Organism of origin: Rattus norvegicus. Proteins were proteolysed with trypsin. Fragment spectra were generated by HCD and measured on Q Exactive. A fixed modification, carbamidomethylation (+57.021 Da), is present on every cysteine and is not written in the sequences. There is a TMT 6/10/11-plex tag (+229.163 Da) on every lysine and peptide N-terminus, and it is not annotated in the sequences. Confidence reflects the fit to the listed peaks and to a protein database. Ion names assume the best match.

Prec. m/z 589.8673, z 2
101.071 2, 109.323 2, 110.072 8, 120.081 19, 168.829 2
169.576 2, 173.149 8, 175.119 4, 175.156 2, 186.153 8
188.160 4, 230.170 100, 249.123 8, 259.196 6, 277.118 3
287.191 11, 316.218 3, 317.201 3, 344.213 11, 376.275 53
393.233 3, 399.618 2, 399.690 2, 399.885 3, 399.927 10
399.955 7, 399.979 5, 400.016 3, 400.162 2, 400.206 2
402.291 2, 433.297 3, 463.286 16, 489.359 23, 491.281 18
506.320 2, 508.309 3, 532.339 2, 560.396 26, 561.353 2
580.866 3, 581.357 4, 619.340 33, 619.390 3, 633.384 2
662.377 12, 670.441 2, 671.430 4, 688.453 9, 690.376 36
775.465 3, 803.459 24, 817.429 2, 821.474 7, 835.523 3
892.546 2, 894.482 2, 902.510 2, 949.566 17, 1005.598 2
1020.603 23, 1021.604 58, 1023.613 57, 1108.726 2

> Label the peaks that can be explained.
230.170 = intact tag, 376.275 = y1, 690.376 = b5, 619.340 = b4, 560.396 = y3, 803.459 = b6, 489.359 = y2, 120.081 = imm F, 491.281 = b3, 463.286 = a3, 344.213 = b2, 287.191 = b1, 688.453 = y4, 259.196 = a1, 671.430 = y4-NH3, 581.357 = prec-NH3++, 835.523 = y5, 316.218 = a2, 775.465 = a6, 580.866 = prec-H2O++, 670.441 = y4-H2O, 101.071 = imm Q, 892.546 = y6

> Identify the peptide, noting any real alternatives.
GGFQALK (prob. 99%)

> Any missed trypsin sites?
Zero missed sites.

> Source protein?
Anthrax toxin receptor (Antxr2, A0A8I5ZVI5), residues 201 to 207.

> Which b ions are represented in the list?
b1, b2, b3, b4, b5 and b6.